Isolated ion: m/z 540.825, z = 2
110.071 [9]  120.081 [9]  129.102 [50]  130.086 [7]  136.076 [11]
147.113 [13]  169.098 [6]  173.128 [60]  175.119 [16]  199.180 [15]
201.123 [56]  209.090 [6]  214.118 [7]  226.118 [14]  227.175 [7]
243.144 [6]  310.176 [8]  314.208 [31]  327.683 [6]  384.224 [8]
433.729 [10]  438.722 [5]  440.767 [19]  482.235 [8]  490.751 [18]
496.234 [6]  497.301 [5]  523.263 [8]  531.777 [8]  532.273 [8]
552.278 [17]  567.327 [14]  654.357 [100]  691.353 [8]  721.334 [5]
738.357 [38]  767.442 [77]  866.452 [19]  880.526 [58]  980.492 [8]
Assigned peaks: Y immonium (136.076), a2 (173.128), y1 (175.119), internal-LL-CO (199.180), b2 (201.123), internal-LL (227.175), b3 (314.208), y5^2 (327.683), y6^2 (384.224), y7^2 (440.767), y4 (567.327), y5 (654.357), y6 (767.442), y7 (880.526)
Putative peptide: SLLISTYKR 0.99
Modifications: none; Chemical formula: C49H85N13O14; Calculated monoisotopic mass: 1079.6339 Da; Intensity explained: 61%; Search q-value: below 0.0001; Measured neutral mass: 1079.635 Da

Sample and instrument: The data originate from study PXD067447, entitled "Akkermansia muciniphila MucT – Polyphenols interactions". The material is from Akkermansia muciniphila ATCC BAA-835. Digest: trypsin. Setup: Orbitrap Exploris 480, HCD.